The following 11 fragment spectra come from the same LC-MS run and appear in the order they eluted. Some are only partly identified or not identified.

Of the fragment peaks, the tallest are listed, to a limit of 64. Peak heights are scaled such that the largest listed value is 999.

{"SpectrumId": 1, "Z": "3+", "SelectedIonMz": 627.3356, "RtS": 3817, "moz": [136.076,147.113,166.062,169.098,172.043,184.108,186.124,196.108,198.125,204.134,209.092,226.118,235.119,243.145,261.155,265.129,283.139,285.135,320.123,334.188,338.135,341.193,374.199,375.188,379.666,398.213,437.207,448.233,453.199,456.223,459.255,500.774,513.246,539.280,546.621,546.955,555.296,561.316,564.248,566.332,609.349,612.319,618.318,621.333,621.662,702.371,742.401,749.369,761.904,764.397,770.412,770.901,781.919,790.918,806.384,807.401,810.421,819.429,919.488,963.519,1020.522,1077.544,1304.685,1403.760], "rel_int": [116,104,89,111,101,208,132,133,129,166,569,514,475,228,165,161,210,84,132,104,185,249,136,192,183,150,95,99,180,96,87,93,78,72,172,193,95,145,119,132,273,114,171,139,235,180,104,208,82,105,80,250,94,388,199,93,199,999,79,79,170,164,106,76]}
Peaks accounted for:
147.113: y1
186.124: y2-H2O
204.134: y2
226.118: b2-NH3
235.119: int(PH)
243.145: b2
334.188: int(PHV)
341.193: y3
375.188: y6(2+)
448.233: int(PHVN)
456.223: y4
539.280: y10(2+)
546.621: y15(3+)
546.955: y15(3+) 13C
555.296: y5
561.316: int(PHVNI)
621.333: parent-H2O(3+)
621.662: parent-NH3(3+)
702.371: y13(2+)
749.369: y6
761.904: b14-NH3(2+)
770.412: b14(2+)
770.901: y14(2+)
806.384: y7
810.421: y15-H2O(2+)
819.429: y15(2+)
919.488: y8
1020.522: y9
1077.544: y10
1304.685: y12
1403.760: y13
Sequence: NKPHVNIGTIGH(cam)VDHGK
How sure: tentative
Other candidates: NKPHVNIGTIGHVDH(cam)GK [doubtful]; NKPHVNIGTIGHVD(cam)HGK [doubtful]

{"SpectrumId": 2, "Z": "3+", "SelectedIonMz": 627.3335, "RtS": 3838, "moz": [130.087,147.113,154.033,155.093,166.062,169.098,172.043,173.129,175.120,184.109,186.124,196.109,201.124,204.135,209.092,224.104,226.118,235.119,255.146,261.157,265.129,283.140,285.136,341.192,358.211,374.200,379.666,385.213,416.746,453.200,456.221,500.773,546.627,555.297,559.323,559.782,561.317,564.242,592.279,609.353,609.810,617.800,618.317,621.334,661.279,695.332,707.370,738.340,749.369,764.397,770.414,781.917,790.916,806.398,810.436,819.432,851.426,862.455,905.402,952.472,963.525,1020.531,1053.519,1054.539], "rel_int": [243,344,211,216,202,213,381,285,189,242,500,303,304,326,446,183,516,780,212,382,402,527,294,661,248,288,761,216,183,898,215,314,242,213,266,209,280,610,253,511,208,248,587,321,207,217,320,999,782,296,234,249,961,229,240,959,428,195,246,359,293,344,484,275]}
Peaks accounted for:
130.087: y1-NH3
147.113: y1
186.124: y2-H2O
204.135: y2
226.118: b2-NH3
341.192: y3
374.200: b6(2+)
456.221: y4
500.773: b9-H2O(2+)
546.627: y15(3+)
555.297: y5
621.334: parent-H2O(3+)
749.369: y7
770.414: b14(2+)
810.436: y15-H2O(2+)
819.432: y15(2+)
862.455: y8
1020.531: y10
Sequence: NKPH(cam)VNIGTIGHVDHGK
How sure: doubtful
Other candidates: (cam)-NKPHVNIGTIGHVDHGK [doubtful]; NK(cam)PHVNIGTIGHVDHGK [doubtful]

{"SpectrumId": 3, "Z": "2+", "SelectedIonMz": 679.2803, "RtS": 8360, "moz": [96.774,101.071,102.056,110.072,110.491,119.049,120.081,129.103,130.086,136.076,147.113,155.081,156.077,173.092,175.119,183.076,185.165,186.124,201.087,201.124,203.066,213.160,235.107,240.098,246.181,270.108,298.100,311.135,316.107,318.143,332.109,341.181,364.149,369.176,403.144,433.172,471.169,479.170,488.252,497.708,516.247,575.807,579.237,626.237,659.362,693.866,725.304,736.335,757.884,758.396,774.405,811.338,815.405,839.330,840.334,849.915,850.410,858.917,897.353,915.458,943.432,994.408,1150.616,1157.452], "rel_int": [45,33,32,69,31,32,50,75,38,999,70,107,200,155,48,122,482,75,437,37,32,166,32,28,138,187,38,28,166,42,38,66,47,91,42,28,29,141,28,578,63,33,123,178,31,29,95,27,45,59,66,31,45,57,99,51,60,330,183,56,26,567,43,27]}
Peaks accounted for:
102.056: a1
110.072: imm H
120.081: imm F
136.076: imm Y
155.081: int(PG)
156.077: y1
173.092: a2
183.076: b2-H2O
201.087: b2
235.107: int(AY)
270.108: int(PGD)
316.107: y2
318.143: int(YPG)
364.149: b3
369.176: int(PGDV)
433.172: int(YPGD)
471.169: int(FYC(cam))
479.170: y3
497.708: y8(2+)
516.247: int(PGDVF)
579.237: y9(2+)
626.237: y4
725.304: y5
840.334: y6
897.353: y7
994.408: y8
Sequence: EAYPGDVFYC(cam)H
How sure: confident
Theoretical neutral mass: 1356.5445 Da
Precursor error: +1.1 ppm

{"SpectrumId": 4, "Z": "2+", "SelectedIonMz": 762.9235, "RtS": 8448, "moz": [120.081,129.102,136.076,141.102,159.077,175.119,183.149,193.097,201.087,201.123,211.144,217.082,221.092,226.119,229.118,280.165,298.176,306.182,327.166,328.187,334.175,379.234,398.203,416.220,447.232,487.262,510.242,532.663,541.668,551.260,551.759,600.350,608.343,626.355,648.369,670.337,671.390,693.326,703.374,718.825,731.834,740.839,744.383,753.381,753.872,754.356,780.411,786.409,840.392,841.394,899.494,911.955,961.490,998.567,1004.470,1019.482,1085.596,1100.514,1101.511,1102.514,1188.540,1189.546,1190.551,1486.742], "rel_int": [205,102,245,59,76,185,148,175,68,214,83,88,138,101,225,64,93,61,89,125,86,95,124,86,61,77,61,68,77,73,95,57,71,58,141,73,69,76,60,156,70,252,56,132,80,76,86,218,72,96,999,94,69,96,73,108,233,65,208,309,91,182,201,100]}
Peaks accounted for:
159.077: b2
175.119: y1
226.119: int(GAP)
280.165: int(PIS-H2O)
298.176: int(PIS)
327.166: b4
608.343: b7-H2O
626.355: b7
648.369: y13(2+)
703.374: y7
899.494: y9
998.567: y10
1085.596: y11
Sequence: TGAPISVPVGEATLGR
How sure: confident
Theoretical neutral mass: 1523.8308 Da
Precursor error: +1.1 ppm

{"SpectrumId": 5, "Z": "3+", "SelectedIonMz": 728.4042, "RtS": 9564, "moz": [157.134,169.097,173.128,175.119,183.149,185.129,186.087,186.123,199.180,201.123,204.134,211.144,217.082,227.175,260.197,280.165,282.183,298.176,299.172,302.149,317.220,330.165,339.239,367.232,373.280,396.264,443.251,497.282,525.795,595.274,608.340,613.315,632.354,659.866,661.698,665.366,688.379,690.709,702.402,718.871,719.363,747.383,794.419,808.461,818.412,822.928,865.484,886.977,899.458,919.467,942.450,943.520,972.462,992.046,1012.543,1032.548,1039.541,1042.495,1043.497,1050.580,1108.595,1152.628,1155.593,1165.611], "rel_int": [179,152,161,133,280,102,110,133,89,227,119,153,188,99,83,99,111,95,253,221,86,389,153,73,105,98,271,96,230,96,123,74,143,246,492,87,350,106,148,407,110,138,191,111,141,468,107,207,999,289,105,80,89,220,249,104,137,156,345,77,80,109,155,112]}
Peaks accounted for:
173.128: a2
201.123: b2
260.197: y2
280.165: b3-H2O
298.176: b3
339.239: int(PIK)
373.280: y3
396.264: int(IKPG)
525.795: y8(2+)
595.274: int(PGDPID)
608.340: int(PIKPGD)
661.698: y17(3+)
688.379: y11(2+)
690.709: y18(3+)
702.402: y6
808.461: b8
822.928: y14(2+)
886.977: y15(2+)
943.520: y16(2+)
992.046: y17(2+)
1050.580: y8
1165.611: y9
Sequence: LSPIKPGDPIDYK(cam)DVDLLK
How sure: leaning

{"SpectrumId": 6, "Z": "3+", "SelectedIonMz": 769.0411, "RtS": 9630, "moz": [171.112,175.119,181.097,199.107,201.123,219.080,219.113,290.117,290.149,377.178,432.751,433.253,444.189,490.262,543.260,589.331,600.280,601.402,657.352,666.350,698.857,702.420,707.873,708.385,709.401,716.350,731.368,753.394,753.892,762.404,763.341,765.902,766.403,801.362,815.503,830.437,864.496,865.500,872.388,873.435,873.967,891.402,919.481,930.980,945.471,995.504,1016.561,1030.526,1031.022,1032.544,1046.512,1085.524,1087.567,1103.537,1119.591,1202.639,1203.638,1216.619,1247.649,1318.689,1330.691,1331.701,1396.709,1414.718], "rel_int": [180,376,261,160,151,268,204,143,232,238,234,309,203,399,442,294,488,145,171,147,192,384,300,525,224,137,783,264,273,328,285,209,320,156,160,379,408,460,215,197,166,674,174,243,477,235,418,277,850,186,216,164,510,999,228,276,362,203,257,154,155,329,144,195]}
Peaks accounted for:
175.119: y1
444.189: b4
543.260: b5
600.280: b6
698.857: y13-H2O(2+)
731.368: y6
763.341: b7
830.437: y7
891.402: b8
945.471: y8
1046.512: y9
1085.524: y10-H2O
1103.537: y10
1216.619: y11
1396.709: y13-H2O
1414.718: y13
Sequence: (cam)-MPSAVGYQPTLGTDVGELQER
How sure: tentative
Other candidates: M(cam)PSAVGYQPTLGTDVGELQER [doubtful]

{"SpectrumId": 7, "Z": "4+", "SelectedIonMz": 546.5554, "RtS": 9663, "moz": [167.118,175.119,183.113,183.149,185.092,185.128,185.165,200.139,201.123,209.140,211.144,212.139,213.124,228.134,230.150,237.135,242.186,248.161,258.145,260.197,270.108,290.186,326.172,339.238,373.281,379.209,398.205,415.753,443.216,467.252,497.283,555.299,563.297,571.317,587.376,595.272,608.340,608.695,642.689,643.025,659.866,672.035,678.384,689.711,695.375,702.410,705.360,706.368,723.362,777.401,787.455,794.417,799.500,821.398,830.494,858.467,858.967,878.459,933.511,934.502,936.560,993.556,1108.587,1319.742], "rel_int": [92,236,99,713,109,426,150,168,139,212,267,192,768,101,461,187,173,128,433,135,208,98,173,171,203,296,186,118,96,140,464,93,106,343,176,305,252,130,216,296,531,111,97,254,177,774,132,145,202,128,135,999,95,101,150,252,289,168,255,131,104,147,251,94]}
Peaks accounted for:
230.150: a2
242.186: y2-H2O
258.145: b2
260.197: y2
270.108: int(PGD)
326.172: int(DPI)
339.238: int(PIK)
373.281: y3
398.205: int(KPGD)
415.753: y7(2+)
443.216: int(DVDL)
497.283: y8(2+)
587.376: y5
595.272: int(PGDPID)
608.340: int(PIKPGD)
642.689: y17(3+)
643.025: y17(3+) 13C
659.866: y11(2+)
702.410: y6
794.417: y14(2+)
830.494: y7
858.467: y15(2+)
858.967: y15(2+) 13C
993.556: y8
1108.587: y9
Sequence: (cam)-LSPIKPGDPIDYKDVDLLK
How sure: tentative
Other candidates: LSPIK(cam)PGDPIDYKDVDLLK [doubtful]

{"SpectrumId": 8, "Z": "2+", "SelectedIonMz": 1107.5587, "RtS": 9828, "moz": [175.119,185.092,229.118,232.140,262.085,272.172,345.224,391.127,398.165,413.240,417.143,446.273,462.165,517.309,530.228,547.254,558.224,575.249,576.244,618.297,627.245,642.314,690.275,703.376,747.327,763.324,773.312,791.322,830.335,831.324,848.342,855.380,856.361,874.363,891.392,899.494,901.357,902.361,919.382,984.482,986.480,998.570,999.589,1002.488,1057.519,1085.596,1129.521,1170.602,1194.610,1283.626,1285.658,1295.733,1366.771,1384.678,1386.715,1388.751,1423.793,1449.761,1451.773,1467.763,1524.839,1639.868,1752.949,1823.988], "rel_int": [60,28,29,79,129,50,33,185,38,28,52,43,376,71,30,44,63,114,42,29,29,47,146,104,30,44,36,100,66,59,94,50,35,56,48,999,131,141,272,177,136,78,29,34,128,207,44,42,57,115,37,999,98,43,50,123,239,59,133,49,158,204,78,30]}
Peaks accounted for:
175.119: y1
229.118: int(LD)
232.140: y2
262.085: b2
345.224: y3
391.127: b3
398.165: b4-CH4SO
446.273: y4
462.165: b4
517.309: y5
547.254: a5
575.249: b5
690.275: b6
703.376: y7
763.324: a7
773.312: b7-H2O
791.322: b7
830.335: b8-H2O
848.342: b8
855.380: b9-CH4SO
891.392: a9
899.494: y9
919.382: b9
998.570: y10
1085.596: y11
1129.521: b11
1295.733: y13
1366.771: y14
1423.793: y15
1524.839: y16
1639.868: y17
1752.949: y18
1823.988: y19
Sequence: (cam)-GM(ox)EALDTGAPISVPVGEATLGR
How sure: fairly confident
Theoretical neutral mass: 2213.0998 Da
Precursor error: +1.4 ppm

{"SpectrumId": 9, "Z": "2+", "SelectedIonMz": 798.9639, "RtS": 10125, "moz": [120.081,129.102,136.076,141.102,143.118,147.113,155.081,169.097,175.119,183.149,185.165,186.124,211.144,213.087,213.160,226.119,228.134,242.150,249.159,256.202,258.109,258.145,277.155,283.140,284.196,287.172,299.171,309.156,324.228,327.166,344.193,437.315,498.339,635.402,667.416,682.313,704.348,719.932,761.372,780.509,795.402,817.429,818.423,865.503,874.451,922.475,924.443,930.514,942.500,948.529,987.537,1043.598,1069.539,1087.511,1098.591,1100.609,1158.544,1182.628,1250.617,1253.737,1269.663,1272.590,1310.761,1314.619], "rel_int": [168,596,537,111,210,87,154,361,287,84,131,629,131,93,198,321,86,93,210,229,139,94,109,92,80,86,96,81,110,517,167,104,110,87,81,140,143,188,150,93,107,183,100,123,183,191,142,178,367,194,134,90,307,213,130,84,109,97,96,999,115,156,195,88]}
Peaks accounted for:
129.102: y1-H2O
147.113: y1
258.145: y2-H2O
324.228: int(PLL)
327.166: b3-NH3
344.193: b3
437.315: int(PLLI)
667.416: b6
704.348: y6
719.932: y13(2+)
817.429: y7
930.514: y8
1043.598: y9
1253.737: y11
Sequence: (cam)-TGKPLLIIAEDIEK
How sure: tentative
Other candidates: TGK(cam)PLLIIAEDIEK [doubtful]

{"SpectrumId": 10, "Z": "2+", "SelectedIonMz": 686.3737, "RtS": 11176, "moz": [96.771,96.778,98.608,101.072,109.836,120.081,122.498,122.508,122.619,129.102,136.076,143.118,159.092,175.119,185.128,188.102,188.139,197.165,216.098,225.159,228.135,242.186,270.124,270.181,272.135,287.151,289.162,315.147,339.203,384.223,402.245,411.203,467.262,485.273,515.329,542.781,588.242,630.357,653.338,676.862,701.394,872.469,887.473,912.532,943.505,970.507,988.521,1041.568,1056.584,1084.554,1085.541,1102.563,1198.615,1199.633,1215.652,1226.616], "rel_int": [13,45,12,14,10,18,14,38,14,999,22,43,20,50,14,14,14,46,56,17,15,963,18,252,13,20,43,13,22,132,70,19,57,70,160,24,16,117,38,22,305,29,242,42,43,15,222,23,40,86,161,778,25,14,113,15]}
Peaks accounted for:
129.102: a1
159.092: imm W
175.119: y1
188.102: int(NT-CO)
216.098: int(NT)
228.135: int(LN)
242.186: a2
270.181: b2
272.135: y2-NH3
289.162: y2
384.223: b3
402.245: y3
467.262: b4-H2O
485.273: b4
515.329: y4
542.781: y9-H2O(2+)
630.357: y5
653.338: b5-H2O
701.394: y6
887.473: y7
970.507: b8
988.521: y8
1084.554: y9-H2O
1085.541: y9-NH3
1102.563: y9
1198.615: y10-NH3
1215.652: y10
Sequence: (cam)-VLNTWADILNR
How sure: tentative
Other candidates: (cam)-VINTWADIINR [tentative]

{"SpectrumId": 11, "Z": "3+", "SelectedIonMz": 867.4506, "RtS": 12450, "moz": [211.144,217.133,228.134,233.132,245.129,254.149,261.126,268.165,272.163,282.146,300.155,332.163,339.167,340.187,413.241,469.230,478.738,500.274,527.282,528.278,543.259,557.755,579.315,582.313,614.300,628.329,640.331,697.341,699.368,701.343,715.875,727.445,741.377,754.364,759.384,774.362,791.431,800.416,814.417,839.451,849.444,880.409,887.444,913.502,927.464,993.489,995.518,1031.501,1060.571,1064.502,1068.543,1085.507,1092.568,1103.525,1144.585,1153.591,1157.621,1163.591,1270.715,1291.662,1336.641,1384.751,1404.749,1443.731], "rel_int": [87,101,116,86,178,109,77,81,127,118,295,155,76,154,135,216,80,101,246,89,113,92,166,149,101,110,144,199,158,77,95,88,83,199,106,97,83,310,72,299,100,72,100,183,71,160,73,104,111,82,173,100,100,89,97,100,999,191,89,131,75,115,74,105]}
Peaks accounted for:
211.144: int(LP)
217.133: int(PF-CO)
228.134: int(IN)
245.129: int(PF)
272.163: a2
282.146: b2-H2O
300.155: b2
413.241: b3
500.274: b4
527.282: y5
579.315: y11(2+)
628.329: y6
640.331: b6-H2O
699.368: y7
741.377: b7-H2O
759.384: b7
800.416: y8
887.444: b8
913.502: y9
1060.571: y10
1085.507: b10-H2O
1103.525: b10
1157.621: y11
1270.715: y12
1384.751: y13
1443.731: b13
Sequence: (cam)-IELSSATQSEINLPFITATPEGPK
How sure: leaning
Other candidates: IE(cam)LSSATQSEINLPFITATPEGPK [doubtful]

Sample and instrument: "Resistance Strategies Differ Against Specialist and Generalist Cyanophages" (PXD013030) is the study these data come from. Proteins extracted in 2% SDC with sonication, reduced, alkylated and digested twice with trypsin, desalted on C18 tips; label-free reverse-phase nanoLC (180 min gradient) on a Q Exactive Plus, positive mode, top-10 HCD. Sample conditions: organism: Synechococcus; treatment: cyanophage infection. Protease: trypsin. Fragment ions were generated by HCD.